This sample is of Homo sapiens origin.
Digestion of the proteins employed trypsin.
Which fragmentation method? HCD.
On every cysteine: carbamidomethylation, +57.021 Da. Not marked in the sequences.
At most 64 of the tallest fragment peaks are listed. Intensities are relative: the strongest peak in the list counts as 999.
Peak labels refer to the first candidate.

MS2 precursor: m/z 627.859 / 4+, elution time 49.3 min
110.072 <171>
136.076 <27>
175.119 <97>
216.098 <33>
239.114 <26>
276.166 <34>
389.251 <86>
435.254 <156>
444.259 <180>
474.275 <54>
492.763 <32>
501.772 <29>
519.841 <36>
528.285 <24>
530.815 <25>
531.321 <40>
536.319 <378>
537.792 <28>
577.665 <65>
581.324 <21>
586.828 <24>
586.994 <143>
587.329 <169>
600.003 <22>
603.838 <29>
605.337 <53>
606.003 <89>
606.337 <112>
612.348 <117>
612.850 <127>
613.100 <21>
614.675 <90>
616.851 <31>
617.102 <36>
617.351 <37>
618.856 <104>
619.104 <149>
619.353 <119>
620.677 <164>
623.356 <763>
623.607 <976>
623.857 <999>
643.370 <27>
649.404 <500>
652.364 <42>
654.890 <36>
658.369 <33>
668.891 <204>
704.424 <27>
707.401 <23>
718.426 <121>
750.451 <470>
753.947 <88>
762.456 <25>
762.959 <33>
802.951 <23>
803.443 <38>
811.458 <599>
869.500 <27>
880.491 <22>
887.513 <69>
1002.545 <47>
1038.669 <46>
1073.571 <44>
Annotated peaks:
mz,ion
175.119,y1
276.166,y2
389.251,y3
536.319,y4
649.404,y5
750.451,y6
887.513,y7
444.259,y7 2+
1002.545,y8
501.772,y8 2+
1073.571,y9
586.828,y10 2+
643.370,y11 2+
474.275,b7 2+
530.815,b8 2+
612.348,b9 2+
668.891,b10 2+
718.426,b11 2+
753.947,b12 2+
811.458,b13 2+
586.994,b14 3+
620.677,b15 3+
658.369,b16 3+
869.500,y7-H2O
435.254,y7-H2O 2+
492.763,y8-H2O 2+
528.285,y9-H2O 2+
603.838,b9-NH3 2+
802.951,b13-NH3 2+
623.356,precursor-H2O 4+
623.607,precursor-NH3 4+
239.114,int HT
110.072,imm. H
136.076,imm. Y
587.329,b14 3+ M+1
612.850,b9 2+ M+1
623.857,precursor-NH3 4+ M+1
Proposed sequence: RTRKYLELYIVADHTLFLTR - very high, 99%
Modified residues: none | Share of listed intensity explained: 84% | Protein match: Disintegrin and metalloproteinase domain-containing protein 33 (ADAM33, Q9BZ11) | Protein positions: 207-226 | Observed mass: 2507.407 Da